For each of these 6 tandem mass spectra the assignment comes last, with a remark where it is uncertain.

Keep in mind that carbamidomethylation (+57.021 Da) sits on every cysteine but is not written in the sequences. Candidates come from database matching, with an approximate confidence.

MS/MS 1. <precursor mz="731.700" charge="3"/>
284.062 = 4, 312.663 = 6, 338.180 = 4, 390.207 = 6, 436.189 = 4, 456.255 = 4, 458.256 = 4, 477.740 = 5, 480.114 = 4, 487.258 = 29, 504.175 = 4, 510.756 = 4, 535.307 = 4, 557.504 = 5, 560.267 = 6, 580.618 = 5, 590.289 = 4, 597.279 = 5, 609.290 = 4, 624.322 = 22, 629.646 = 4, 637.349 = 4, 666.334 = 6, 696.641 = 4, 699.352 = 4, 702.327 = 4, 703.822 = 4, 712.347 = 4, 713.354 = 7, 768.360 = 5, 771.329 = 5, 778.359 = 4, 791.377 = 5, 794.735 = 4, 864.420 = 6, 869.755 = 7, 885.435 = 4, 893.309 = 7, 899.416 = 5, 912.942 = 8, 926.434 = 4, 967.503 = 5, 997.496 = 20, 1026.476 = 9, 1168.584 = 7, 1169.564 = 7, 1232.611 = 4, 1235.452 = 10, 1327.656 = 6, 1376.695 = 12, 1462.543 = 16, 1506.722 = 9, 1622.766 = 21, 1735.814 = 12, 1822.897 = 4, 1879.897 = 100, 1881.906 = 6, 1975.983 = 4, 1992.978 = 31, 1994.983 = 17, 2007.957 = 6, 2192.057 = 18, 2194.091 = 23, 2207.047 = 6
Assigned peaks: 390.207 = y4 | 487.258 = y5 +P | 624.322 = y6 +H | 312.663 = y6 2+ | 1026.476 = y9 +CLE | 768.360 = y13 2+ | 1622.766 = y14 +S | 1735.814 = y15 +I | 1822.897 = y16 +S | 1879.897 = y17 +G | 1992.978 = y18 +L | 458.256 = b5 | 1327.656 = b12 | 1975.983 = y18-NH3
Best hit: SLLGSISCHVLCLEHPGSAR
Probability correct: 99%
Calculated monoisotopic mass: 2192.0830 Da | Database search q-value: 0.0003 | Neutral mass: 2192.078 Da

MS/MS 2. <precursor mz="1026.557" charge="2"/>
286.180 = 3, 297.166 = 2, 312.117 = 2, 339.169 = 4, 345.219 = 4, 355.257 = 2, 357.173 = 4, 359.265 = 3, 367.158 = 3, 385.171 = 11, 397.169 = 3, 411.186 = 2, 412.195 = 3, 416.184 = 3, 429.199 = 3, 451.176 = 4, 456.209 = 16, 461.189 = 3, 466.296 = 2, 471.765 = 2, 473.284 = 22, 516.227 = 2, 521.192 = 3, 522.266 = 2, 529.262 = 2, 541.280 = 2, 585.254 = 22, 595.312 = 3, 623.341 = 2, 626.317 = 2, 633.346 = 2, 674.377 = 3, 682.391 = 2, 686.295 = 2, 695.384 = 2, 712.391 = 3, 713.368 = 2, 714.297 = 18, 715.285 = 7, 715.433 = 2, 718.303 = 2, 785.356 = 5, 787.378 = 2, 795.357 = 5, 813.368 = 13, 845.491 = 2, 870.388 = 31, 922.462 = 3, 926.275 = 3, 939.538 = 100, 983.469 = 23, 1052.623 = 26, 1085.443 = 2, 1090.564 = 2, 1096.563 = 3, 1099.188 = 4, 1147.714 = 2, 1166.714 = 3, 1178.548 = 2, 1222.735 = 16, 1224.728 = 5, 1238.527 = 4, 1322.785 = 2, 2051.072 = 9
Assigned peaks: 473.284 = y4 | 939.538 = y8 | 1052.623 = y9 +L | 1222.735 = y11 +GL | 385.171 = b4-NH3 | 456.209 = b5-NH3 | 585.254 = b6-NH3 | 714.297 = b7-NH3 | 813.368 = b8-NH3 | 870.388 = b9-NH3 | 983.469 = b10-NH3 | 1096.563 = b11-NH3 | 429.199 = internal VAEE
Best hit: QSSVAEEVGLLPQQIQAVR
Probability correct: 90%
Calculated monoisotopic mass: 2051.1011 Da | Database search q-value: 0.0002 | Neutral mass: 2051.099 Da

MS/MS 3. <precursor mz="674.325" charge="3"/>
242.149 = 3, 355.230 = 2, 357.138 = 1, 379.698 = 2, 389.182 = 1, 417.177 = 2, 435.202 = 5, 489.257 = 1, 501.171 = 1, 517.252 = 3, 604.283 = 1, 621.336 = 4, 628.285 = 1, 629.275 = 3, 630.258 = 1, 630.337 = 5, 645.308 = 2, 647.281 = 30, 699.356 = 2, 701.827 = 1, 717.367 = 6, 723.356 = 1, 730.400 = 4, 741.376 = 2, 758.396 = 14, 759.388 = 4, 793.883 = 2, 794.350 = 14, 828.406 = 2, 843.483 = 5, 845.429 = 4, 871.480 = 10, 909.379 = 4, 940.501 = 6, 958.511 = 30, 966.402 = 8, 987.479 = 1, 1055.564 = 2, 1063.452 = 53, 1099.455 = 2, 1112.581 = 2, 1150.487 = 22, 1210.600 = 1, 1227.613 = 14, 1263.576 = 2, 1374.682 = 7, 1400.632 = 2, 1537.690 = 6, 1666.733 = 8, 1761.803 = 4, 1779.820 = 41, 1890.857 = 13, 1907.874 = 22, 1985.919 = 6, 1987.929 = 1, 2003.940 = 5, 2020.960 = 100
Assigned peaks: 435.202 = y3 +CQK | 647.281 = y5 +PD | 794.350 = y6 +F | 909.379 = y7 +D | 966.402 = y8 +G | 1063.452 = y9 +P | 1150.487 = y10 +S | 1263.576 = y11 +I | 1400.632 = y12 +H | 1537.690 = y13 +H | 1666.733 = y14 +E | 1779.820 = y15 +L | 1907.874 = y16 +Q | 242.149 = b2 +IQ | 355.230 = b3 +L | 621.336 = b5 +EH | 758.396 = b6 +H | 379.698 = b6 2+ | 871.480 = b7 +I | 958.511 = b8 +S | 1055.564 = b9 +P | 1112.581 = b10 +G | 1227.613 = b11 +D | 1374.682 = b12 +F | 793.883 = b14 2+ +PD | 629.275 = y5-H2O | 630.258 = y5-NH3 | 1761.803 = y15-H2O | 1890.857 = y16-NH3 | 741.376 = b6-NH3 | 940.501 = b8-H2O | 1210.600 = b11-NH3 | 730.400 = a6 | 843.483 = a7 | 2020.960 = precursor | 357.138 = internal SPGD | 417.177 = internal PGDF | 517.252 = internal LEHH
Best hit: IQLEHHISPGDFPDCQK
Probability correct: 99%
Calculated monoisotopic mass: 2019.9473 Da | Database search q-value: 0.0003 | Neutral mass: 2019.953 Da

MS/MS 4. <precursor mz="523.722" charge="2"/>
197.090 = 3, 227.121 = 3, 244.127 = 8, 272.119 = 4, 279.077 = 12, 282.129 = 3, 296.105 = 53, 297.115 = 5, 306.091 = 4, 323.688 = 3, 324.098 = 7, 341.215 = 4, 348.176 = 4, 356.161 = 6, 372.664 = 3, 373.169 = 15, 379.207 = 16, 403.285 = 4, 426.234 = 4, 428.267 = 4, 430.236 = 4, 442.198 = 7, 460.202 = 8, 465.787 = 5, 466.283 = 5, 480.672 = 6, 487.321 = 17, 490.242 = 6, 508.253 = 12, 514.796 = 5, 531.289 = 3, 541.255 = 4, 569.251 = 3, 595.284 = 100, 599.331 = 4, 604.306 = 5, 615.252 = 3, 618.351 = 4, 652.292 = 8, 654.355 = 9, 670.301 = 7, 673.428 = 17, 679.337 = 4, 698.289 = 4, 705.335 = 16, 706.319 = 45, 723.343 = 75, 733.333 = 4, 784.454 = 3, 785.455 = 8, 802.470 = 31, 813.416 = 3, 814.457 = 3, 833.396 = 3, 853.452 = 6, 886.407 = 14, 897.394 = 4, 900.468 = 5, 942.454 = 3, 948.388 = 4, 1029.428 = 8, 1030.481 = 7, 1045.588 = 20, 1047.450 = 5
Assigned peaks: 379.207 = y3 +FGR | 508.253 = y4 +E | 595.284 = y5 +S | 723.343 = y6 +Q | 886.407 = y7 +Y | 324.098 = b2 +CY | 490.242 = y4-H2O | 705.335 = y6-H2O | 706.319 = y6-NH3 | 306.091 = b2-H2O | 296.105 = a2
Best hit: CYQSEFGR
Probability correct: 99%
Calculated monoisotopic mass: 1045.4287 Da | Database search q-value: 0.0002 | Neutral mass: 1045.429 Da

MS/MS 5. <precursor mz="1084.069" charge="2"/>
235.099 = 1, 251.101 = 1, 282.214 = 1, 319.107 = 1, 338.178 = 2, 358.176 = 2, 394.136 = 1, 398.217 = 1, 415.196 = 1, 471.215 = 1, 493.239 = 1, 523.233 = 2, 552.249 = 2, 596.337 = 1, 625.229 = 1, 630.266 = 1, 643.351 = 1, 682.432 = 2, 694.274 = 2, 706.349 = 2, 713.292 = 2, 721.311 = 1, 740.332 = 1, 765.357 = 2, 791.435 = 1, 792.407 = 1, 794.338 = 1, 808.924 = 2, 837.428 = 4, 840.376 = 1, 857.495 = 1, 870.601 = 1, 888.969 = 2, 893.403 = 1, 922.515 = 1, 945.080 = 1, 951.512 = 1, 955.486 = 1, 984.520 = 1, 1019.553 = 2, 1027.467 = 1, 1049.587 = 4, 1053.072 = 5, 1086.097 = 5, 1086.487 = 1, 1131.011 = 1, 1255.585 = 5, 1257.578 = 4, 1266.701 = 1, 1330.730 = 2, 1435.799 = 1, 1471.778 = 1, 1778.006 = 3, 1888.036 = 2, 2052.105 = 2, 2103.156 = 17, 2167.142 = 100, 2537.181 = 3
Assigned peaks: 523.233 = y5 | 1330.730 = y13 | 2052.105 = y19 | 837.428 = b7 | 1049.587 = b9 +LV | 1888.036 = y18-NH3 | 2167.142 = precursor
Best hit: DFQPVLHLVALNSPLSGGM(+15.99)R
Probability correct: 60%
Neutral mass: 2166.123 Da

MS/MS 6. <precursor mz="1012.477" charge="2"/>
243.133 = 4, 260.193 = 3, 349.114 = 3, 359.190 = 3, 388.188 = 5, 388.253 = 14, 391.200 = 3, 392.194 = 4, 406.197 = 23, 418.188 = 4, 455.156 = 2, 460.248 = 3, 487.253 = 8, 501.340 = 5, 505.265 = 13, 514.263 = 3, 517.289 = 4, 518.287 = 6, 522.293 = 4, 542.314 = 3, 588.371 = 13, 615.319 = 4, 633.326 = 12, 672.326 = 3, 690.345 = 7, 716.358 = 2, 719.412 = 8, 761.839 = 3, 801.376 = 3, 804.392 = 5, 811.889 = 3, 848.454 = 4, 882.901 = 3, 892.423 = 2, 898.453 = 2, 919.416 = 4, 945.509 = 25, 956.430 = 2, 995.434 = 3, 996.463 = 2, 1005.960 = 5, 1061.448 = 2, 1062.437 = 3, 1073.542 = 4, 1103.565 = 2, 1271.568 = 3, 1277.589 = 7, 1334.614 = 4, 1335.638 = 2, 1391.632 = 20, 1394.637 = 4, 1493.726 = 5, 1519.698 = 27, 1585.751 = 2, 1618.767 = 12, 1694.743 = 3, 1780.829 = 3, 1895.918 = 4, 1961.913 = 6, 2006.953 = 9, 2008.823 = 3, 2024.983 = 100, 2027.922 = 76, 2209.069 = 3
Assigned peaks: 260.193 = y2 +IK | 388.253 = y4 +GA | 501.340 = y5 +I | 588.371 = y6 +S | 719.412 = y7 +M | 848.454 = y8 +E | 945.509 = y9 +P | 1277.589 = y12 +GDC | 1334.614 = y13 +G | 1391.632 = y14 +G | 1519.698 = y15 +Q | 1618.767 = y16 +V | 243.133 = b2 +EL | 406.197 = b3 +Y | 505.265 = b4 +V | 633.326 = b5 +Q | 690.345 = b6 +G | 804.392 = b8 +GG | 919.416 = b9 +D | 801.376 = y16-NH3 2+ | 882.901 = y17-NH3 2+ | 388.188 = b3-H2O | 487.253 = b4-H2O | 615.319 = b5-H2O | 1061.448 = b10-H2O | 391.200 = internal YVQ
Best hit: ELYVQGGGDCPEMSIGAIK
Probability correct: 99%
Calculated monoisotopic mass: 2022.9391 Da | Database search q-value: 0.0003 | Neutral mass: 2022.939 Da

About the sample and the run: Material from Homo sapiens was analysed. enzyme=trypsin. The mass spectrometer was timsTOF Pro. Multiply charged fragments may be listed at their singly charged m/z, since the data were charge-deconvoluted.